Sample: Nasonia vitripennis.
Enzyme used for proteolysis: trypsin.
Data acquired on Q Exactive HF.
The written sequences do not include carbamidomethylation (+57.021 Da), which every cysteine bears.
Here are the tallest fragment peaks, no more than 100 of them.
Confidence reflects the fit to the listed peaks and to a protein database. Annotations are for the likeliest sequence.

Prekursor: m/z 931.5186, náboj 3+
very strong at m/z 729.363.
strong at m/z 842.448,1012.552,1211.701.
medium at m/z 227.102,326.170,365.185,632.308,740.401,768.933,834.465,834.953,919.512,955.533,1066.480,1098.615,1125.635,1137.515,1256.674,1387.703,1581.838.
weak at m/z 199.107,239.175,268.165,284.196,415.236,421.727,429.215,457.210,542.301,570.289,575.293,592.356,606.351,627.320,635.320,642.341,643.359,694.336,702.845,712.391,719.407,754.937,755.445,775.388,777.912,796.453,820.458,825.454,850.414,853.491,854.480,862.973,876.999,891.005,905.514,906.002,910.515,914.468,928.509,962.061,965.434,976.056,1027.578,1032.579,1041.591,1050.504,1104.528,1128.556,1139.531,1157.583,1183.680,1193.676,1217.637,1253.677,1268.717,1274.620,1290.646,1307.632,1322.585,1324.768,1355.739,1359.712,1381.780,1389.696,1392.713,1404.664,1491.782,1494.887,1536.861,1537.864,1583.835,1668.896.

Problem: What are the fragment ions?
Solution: y(6) 575.293, y(7) 632.308, y(8) 729.363, y(8)²⁺ 365.185, y(9) 842.448, y(9)²⁺ 421.727, y(10) 955.533, y(11) 1012.552, y(12) 1125.635, y(13) 1256.674, y(14) 1355.739, y(16) 1581.838, b(3) 284.196, b(6) 642.341, b(9) 928.509, b(10) 1041.591, b(11) 1098.615, b(12) 1211.701, b(12)²⁺ 606.351, b(14)²⁺ 719.407, b(15) 1536.861, b(15)²⁺ 768.933, b(17)²⁺ 891.005, b(18)²⁺ 919.512, b(19)²⁺ 976.056, b(20)²⁺ 1032.579, b(12)-H2O 1193.676, b(16)-H2O²⁺ 825.454, internal PE-CO 199.107, internal PE 227.102, internal GLP 268.165, internal PEV 326.170, internal MLGL 415.236, internal PEVM 457.210, internal PEVMLG 627.320, b(15) 13C 1537.864

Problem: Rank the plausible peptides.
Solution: IAVKDDKTGLGLPEVMLGLLPGGGGTQR
Confidence: 99%
Next best: n/a